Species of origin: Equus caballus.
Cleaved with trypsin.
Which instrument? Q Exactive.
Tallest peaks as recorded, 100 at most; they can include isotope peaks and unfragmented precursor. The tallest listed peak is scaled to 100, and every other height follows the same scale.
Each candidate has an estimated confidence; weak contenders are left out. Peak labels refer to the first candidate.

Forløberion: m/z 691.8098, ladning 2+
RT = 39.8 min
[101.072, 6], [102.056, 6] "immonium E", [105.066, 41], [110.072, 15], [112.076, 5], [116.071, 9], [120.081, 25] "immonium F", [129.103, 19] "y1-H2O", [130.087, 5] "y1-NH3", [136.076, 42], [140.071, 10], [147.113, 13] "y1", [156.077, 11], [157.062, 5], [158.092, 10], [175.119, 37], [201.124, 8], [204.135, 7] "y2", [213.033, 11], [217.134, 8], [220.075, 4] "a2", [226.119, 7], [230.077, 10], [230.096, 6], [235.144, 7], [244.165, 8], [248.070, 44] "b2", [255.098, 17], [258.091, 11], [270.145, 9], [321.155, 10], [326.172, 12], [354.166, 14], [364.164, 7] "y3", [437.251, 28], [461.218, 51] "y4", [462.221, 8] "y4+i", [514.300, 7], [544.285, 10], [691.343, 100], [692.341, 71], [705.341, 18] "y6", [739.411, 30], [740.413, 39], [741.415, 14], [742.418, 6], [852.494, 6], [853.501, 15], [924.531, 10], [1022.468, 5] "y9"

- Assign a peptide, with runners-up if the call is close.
  - SC[Carbamidomethyl]ISTEPFPC[Carbamidomethyl]GK	very strong

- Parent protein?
  Coagulation factor X (F10, F6TDH5), residues 163 to 174.

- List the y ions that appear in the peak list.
  y1, y2, y3, y4, y6 and y9.